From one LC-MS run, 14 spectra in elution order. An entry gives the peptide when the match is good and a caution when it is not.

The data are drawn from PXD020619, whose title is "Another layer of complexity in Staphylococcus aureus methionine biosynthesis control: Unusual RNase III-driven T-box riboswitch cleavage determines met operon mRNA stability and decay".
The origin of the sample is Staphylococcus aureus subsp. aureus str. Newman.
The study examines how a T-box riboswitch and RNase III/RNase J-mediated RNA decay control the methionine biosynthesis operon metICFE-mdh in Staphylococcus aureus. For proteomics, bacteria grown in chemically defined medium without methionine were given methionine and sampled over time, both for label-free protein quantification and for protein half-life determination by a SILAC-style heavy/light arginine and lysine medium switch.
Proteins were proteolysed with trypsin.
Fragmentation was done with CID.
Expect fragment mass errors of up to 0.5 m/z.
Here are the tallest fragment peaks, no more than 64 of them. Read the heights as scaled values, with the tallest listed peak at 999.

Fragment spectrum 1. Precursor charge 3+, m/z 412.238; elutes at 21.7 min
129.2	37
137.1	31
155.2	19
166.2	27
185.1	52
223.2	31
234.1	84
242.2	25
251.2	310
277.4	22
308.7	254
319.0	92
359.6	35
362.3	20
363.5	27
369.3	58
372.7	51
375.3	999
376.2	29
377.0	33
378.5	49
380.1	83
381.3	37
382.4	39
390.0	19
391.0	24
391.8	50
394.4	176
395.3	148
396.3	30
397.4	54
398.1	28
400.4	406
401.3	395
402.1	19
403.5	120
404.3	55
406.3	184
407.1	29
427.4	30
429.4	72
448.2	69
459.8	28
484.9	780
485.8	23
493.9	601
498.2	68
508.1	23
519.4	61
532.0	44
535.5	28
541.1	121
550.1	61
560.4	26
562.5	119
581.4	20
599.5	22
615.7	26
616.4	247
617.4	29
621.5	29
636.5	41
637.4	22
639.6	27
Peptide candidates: no peptide assigned

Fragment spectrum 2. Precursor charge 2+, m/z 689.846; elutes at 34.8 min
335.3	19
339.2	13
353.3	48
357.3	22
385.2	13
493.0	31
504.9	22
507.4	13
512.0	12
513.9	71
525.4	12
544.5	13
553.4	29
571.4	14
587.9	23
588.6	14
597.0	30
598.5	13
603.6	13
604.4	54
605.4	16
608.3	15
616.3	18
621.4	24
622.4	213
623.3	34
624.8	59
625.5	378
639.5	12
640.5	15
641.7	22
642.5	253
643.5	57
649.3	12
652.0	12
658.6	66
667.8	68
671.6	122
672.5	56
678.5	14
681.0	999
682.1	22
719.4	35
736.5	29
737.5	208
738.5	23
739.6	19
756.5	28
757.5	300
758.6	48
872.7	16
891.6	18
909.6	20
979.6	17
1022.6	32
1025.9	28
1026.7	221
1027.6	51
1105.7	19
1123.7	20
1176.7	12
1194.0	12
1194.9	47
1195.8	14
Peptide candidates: {"EGR(+10.01)PGDDATLTAR(+10.01)": "99%"}
Mods: a heavy SILAC label on R3 and a heavy SILAC label on R13
Explained intensity: 74%
Bond coverage: 6 of 12
Organism: Staphylococcus aureus
Order taken from the database: P4-D6, A8-L10, T11-R13
Annotation:
mz,ion
353.3,b3
357.3,y3
504.9,y10-H2O++
513.9,y10++
597.0,y11++
604.4,b6-H2O
622.4,b6
623.3,b6 isotope
625.5,y12++
642.5,y6
643.5,y6 isotope
681.0,parent-H2O++
719.4,b7-H2O
737.5,b7
738.5,b7 isotope
757.5,y7
758.6,y7 isotope
1022.6,b10
1026.7,y10
1027.6,y10 isotope

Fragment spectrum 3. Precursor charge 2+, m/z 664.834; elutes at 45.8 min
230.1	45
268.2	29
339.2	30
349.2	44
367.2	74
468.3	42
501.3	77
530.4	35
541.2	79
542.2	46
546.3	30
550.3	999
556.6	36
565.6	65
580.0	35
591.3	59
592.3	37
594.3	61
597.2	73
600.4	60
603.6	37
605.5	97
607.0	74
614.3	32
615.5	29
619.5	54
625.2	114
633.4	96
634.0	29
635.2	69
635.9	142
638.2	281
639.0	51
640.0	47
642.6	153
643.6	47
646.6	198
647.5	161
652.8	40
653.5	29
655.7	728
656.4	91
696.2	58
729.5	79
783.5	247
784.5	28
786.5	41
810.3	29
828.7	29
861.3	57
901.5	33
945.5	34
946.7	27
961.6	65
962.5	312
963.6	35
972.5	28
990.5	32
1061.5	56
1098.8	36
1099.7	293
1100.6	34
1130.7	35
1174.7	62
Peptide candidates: unidentified

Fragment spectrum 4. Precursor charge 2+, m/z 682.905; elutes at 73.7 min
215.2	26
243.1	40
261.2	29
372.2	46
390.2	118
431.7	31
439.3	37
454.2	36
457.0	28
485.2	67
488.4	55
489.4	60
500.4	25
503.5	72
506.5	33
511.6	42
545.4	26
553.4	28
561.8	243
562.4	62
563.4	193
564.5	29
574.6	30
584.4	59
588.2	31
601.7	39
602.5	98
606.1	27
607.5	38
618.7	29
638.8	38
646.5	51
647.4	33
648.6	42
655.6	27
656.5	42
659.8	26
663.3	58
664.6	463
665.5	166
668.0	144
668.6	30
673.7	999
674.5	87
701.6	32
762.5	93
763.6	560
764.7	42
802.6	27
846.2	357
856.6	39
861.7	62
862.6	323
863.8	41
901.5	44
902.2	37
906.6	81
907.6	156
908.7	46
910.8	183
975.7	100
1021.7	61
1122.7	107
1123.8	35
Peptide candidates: {"EIFLVVTGANK(+8.01)R(+10.01)": "50%", "EIFIVVTGANK(+8.01)R(+10.01)": "50%"}
Annotation (best match):
mz,ion
215.2,a2
243.1,b2
372.2,b3-H2O
390.2,b3
489.4,y4-NH3
503.5,b4
506.5,y4
545.4,y5-H2O
561.8,y10++
563.4,y5
564.5,y5 isotope
584.4,b5-H2O
602.5,b5
646.5,y6-H2O
664.6,y6
665.5,y6 isotope
673.7,parent-H2O++
701.6,b6
763.6,y7
764.7,y7 isotope
802.6,b7
862.6,y8
863.8,y8 isotope
975.7,y9
1122.7,y10
1123.8,y10 isotope

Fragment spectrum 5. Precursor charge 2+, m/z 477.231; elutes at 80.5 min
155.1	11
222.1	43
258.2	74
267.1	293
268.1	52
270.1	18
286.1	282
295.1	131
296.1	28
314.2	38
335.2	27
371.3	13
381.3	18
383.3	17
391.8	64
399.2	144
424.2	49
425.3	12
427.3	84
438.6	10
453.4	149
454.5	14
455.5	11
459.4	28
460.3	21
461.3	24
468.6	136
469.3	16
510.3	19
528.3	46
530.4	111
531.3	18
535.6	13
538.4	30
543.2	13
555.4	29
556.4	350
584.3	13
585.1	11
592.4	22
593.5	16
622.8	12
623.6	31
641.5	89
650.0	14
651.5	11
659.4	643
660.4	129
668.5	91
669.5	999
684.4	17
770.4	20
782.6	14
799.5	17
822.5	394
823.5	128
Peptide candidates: {"MYEFLDK(+8.01)": "99%"}
Mods: a heavy SILAC label on K7
Explained intensity: 39%
Bond coverage: 3 of 6
Organism: Staphylococcus aureus
Order taken from the database: F4-K7
Annotation:
mz,ion
267.1,a2
295.1,b2
424.2,b3
425.3,b3 isotope
530.4,y4
531.3,y4 isotope
641.5,y5-H2O
659.4,y5
660.4,y5 isotope
822.5,y6
823.5,y6 isotope

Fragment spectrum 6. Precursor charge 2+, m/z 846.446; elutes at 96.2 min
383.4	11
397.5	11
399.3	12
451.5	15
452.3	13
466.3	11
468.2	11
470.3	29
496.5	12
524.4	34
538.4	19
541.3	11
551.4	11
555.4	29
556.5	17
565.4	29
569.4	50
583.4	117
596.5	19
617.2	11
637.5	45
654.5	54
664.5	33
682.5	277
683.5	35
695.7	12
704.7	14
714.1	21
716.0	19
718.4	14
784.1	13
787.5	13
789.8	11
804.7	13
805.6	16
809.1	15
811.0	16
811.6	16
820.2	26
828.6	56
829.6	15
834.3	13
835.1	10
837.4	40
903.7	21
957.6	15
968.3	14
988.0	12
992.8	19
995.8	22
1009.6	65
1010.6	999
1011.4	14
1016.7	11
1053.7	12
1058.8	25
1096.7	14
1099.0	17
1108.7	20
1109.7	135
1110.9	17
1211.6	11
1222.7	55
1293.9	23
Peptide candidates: {"LGEVALVPDDSPISNR(+10.01)": "90%"}
Mods: a heavy SILAC label on R16
Explained intensity: 67%
Bond coverage: 4 of 15
Organism: Staphylococcus aureus
Order taken from the database: L1-A5, P8-D10, S11-R16
Annotation:
mz,ion
470.3,b5
565.4,b6-H2O
583.4,b6
654.5,a7
664.5,b7-H2O
682.5,b7
837.4,parent-H2O++
1009.6,b10
1010.6,y9
1011.4,y9 isotope
1109.7,y10
1110.9,y10 isotope
1222.7,y11

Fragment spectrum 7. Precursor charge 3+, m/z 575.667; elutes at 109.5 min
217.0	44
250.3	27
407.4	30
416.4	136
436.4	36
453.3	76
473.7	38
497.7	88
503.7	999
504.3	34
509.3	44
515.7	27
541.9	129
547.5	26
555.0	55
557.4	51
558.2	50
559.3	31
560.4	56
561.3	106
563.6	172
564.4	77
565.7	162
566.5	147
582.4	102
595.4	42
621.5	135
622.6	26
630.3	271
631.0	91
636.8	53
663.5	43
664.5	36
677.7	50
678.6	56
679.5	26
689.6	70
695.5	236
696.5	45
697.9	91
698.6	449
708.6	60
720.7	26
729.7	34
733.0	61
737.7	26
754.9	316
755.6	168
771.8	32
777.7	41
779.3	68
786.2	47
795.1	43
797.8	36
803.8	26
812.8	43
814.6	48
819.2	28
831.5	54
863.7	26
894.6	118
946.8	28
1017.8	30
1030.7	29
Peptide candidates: {"TDIK(+8.01)EIADK(+8.01)IEQGIK(+8.01)": "99%"}
Mods: a heavy SILAC label on K4, a heavy SILAC label on K9 and a heavy SILAC label on K15
Explained intensity: 62%
Bond coverage: 12 of 14
Organism: Staphylococcus aureus
Order taken from the database: T1-D2, Q12-G13
Annotation:
mz,ion
217.0,b2
250.3,y2-H2O
416.4,y7++
453.3,y4
503.7,y13+++
563.6,b10-H2O++
565.7,y10++
582.4,y5
595.4,b5
621.5,y11-H2O++
630.3,y11++
695.5,y6
696.5,y6 isotope
698.6,y12++
708.6,b6
729.7,b13++
754.9,y13++
779.3,b7
786.2,b14++
831.5,y7
894.6,b8
1017.8,y9
1030.7,b9

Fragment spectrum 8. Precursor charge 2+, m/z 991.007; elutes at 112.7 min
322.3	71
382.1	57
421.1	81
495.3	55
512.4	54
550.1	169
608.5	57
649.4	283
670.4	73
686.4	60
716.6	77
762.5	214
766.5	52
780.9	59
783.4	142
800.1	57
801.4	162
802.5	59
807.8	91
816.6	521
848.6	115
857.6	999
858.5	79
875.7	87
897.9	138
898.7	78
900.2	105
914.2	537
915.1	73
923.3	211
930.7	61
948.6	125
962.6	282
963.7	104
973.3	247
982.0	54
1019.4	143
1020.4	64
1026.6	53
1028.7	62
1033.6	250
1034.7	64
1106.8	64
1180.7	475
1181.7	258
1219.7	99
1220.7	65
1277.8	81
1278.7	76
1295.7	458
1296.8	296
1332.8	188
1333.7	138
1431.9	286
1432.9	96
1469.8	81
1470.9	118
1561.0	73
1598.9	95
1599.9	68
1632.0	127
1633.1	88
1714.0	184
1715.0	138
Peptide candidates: {"WYAEK(+8.01)DFASLLHEDLK(+8.01)": "99%"}
Mods: a heavy SILAC label on K5 and a heavy SILAC label on K16
Explained intensity: 82%
Bond coverage: 15 of 15
Organism: Staphylococcus aureus
Order taken from the database: none
Annotation:
mz,ion
322.3,a2
421.1,b3
495.3,y4-NH3
512.4,y4
649.4,y5
686.4,b5
716.6,y12++
762.5,y6
780.9,y13++
783.4,b6-H2O
800.1,b13++
801.4,b6
802.5,b6 isotope
816.6,y14++
857.6,b14++ or y7-H2O
875.7,y7
897.9,y15++
914.2,b15++
948.6,b7
962.6,y8
963.7,y8 isotope
982.0,parent-H2O++
1019.4,b8
1020.4,b8 isotope
1033.6,y9
1034.7,y9 isotope
1106.8,b9
1180.7,y10
1181.7,y10 isotope
1219.7,b10
1220.7,b10 isotope
1277.8,y11-H2O
1295.7,y11
1296.8,y11 isotope
1332.8,b11
1333.7,b11 isotope
1431.9,y12
1432.9,y12 isotope
1469.8,b12
1561.0,y13
1598.9,b13
1599.9,b13 isotope
1632.0,y14
1633.1,y14 isotope
1714.0,b14
1715.0,b14 isotope

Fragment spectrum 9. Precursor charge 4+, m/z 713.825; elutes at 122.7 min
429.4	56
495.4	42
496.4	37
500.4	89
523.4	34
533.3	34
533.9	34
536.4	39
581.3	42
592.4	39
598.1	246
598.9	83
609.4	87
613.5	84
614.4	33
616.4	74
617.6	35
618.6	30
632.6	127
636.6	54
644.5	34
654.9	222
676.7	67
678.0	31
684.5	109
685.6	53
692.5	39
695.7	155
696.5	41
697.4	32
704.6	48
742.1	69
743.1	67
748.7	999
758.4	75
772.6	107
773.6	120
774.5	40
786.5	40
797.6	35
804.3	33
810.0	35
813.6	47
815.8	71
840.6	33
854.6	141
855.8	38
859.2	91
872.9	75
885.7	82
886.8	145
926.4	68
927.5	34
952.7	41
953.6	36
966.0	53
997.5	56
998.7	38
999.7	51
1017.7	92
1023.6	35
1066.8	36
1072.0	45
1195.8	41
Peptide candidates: {"YNFAITPDWNDYDTFVDMK(+8.01)EHGR(+10.01)": "99%"}
Mods: a heavy SILAC label on K19 and a heavy SILAC label on R23
Explained intensity: 29%
Bond coverage: 6 of 22
Organism: Staphylococcus aureus
Order taken from the database: Y1-I5, D11-R23
Annotation:
mz,ion
609.4,b5
748.7,y18+++
815.8,y13++
859.2,b14++ or y21+++
872.9,y14++
966.0,y15++
1023.6,y16++
1072.0,y17++

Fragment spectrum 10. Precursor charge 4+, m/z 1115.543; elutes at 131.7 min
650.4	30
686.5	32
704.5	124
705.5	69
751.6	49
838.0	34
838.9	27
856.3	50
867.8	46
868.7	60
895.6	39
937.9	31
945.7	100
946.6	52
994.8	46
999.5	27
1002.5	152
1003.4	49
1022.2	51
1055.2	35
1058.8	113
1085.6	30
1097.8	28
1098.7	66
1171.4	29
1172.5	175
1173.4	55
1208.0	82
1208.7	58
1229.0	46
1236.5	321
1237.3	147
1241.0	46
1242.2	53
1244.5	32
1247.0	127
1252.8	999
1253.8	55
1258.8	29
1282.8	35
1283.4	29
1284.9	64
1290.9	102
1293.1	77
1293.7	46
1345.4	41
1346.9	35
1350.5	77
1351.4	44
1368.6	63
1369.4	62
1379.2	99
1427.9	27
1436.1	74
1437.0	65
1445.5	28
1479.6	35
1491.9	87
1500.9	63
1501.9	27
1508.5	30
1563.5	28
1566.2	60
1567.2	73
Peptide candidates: {"GKEIYIPLNNDAMENGDLGAINLLTN(+0.98)SDVDQYTDTPSYKR": "65%", "GKEIYIPLNNDAMENGDLGAIN(+0.98)LLTNSDVDQYTDTPSYKR": "5%", "GKEIYIPLNNDAMENGDLGAINLLTNSDVDQ(+0.98)YTDTPSYKR": "5%"}
Annotation (best match):
mz,ion
650.4,y5
704.5,b6
705.5,b6 isotope
945.7,y16++
1002.5,y17++
1058.8,b20++
1172.5,y20++ or b22++
1208.0,y21++
1236.5,y22++
1247.0,y34-H2O+++ or y34-NH3+++
1252.8,y34+++
1379.2,y25++
1491.9,y27-H2O++
1500.9,y27++
1566.2,y28++

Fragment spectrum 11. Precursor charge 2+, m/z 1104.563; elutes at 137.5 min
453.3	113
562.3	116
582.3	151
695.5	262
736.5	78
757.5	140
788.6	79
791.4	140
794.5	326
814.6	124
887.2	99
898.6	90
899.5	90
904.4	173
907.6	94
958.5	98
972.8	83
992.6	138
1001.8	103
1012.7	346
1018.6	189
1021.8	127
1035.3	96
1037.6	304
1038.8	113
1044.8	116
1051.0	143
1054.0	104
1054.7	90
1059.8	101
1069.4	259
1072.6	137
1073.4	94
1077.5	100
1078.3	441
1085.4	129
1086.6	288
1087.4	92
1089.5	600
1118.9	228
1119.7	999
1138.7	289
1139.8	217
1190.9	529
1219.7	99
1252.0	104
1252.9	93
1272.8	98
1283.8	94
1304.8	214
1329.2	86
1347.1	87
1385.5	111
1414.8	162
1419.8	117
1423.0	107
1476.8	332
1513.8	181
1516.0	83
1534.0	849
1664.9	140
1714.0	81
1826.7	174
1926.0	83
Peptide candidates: {"LAIDMMGGDNAPDIVLEAVQK(+8.01)": "99%"}
Mods: a heavy SILAC label on K21
Explained intensity: 52%
Bond coverage: 15 of 20
Organism: Staphylococcus aureus
Order taken from the database: L1-A2, I3-D4, P12-D13, A18-V19, Q20-K21
Annotation:
mz,ion
453.3,y4
582.3,y5
695.5,y6
794.5,y7
898.6,y17++
904.4,b9
907.6,y8
1012.7,y19++
1018.6,b10
1072.6,b11-NH3
1073.4,b11-NH3 isotope
1089.5,b11
1119.7,y10
1190.9,y11
1304.8,y12
1414.8,b14
1419.8,y13
1476.8,y14
1513.8,b15
1534.0,y15
1664.9,y16
1926.0,b19

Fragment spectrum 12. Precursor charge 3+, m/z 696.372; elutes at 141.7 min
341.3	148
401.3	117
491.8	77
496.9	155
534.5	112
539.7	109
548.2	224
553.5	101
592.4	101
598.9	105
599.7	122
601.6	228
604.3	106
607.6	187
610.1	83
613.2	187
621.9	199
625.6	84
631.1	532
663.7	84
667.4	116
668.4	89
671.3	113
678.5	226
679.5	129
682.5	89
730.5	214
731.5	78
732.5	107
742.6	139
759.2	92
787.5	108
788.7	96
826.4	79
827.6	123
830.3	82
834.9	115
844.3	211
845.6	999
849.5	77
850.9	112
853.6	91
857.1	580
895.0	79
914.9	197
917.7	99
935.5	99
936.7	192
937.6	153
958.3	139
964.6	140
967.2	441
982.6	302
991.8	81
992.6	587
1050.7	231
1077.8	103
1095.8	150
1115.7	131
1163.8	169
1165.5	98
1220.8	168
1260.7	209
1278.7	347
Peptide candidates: {"EK(+8.01)VNQFLDLFDESLFVK(+8.01)": "99%"}
Mods: a heavy SILAC label on K2 and a heavy SILAC label on K17
Explained intensity: 45%
Bond coverage: 12 of 16
Organism: Staphylococcus aureus
Order taken from the database: E1-Q5
Annotation:
mz,ion
401.3,y3
491.8,b8++
496.9,y8++
553.5,y9++
601.6,y5
607.6,b5
613.2,b10-H2O++
621.9,b10++
667.4,y11++
730.5,y6
731.5,y6 isotope
787.5,b13++
827.6,y7-H2O
844.3,b14++
845.6,y7
849.5,b7-H2O
917.7,b15++
958.3,b16-H2O++
967.2,b16++
982.6,b8
992.6,y8
1095.8,b9
1220.8,y10

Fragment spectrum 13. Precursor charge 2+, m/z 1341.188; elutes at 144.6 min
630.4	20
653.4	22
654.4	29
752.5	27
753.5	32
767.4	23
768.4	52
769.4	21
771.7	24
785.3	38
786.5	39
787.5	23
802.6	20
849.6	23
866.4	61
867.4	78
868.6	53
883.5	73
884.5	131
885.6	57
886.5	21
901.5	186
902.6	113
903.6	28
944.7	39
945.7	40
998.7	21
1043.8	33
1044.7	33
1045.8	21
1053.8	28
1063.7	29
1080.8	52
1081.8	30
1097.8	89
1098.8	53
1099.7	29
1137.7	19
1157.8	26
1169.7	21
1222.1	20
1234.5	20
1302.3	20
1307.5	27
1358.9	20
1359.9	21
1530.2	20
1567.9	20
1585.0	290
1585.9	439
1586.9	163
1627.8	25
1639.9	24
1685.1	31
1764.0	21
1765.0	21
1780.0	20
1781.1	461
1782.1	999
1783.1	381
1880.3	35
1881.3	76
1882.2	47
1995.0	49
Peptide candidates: {"TLMNDLNVPVPESDIVNTVEQAFK(+8.01)": "90%"}
Mods: a heavy SILAC label on K24
Explained intensity: 36%
Bond coverage: 9 of 23
Organism: Staphylococcus aureus
Order taken from the database: T1-L2, M3-N7, P11-E12, S13-I15, N17-V19, E20-K24
Annotation:
mz,ion
630.4,y5
802.6,b7
883.5,b8-H2O
884.5,b8-NH3
885.6,b8-NH3 isotope
901.5,b8
902.6,b8 isotope
944.7,y8
998.7,b9
1043.8,y9
1080.8,b10-NH3
1081.8,b10-NH3 isotope
1097.8,b10
1098.8,b10 isotope
1234.5,y22++
1358.9,y12
1359.9,y12 isotope
1567.9,y14-NH3
1585.0,y14
1764.0,y16-NH3
1765.0,y16-NH3 isotope
1781.1,y16

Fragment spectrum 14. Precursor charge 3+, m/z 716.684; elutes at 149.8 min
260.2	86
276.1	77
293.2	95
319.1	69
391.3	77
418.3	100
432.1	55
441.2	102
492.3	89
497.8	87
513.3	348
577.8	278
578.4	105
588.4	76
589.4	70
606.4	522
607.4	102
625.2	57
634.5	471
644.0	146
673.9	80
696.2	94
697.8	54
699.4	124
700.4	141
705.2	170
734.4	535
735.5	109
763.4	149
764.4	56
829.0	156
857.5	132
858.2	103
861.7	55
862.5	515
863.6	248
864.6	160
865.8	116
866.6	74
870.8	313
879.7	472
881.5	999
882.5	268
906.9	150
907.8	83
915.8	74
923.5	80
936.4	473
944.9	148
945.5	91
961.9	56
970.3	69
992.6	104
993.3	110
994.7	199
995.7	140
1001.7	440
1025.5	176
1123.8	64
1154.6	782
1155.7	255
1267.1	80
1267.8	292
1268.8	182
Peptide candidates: {"(+57.02)-FNVSEEVYEIFQNTMLK": "75%"}
Annotation:
mz,ion
260.2,y2
319.1,b2
391.3,y3
418.3,b3
492.3,y4
497.8,y8++
513.3,b8++
577.8,b9++
588.4,y5-H2O
606.4,y5
607.4,y5 isotope
634.5,b10++
644.0,y10++
734.4,y6
735.5,y6 isotope
763.4,b6
764.4,b6 isotope
829.0,b13++
862.5,b7
870.8,b14-H2O++
879.7,b14++
881.5,y7
882.5,y7 isotope
915.8,y15++
992.6,b16-H2O++
994.7,y8
995.7,y8 isotope
1001.7,b16++
1025.5,b8
1123.8,y9
1154.6,b9
1155.7,b9 isotope
1267.8,b10
1268.8,b10 isotope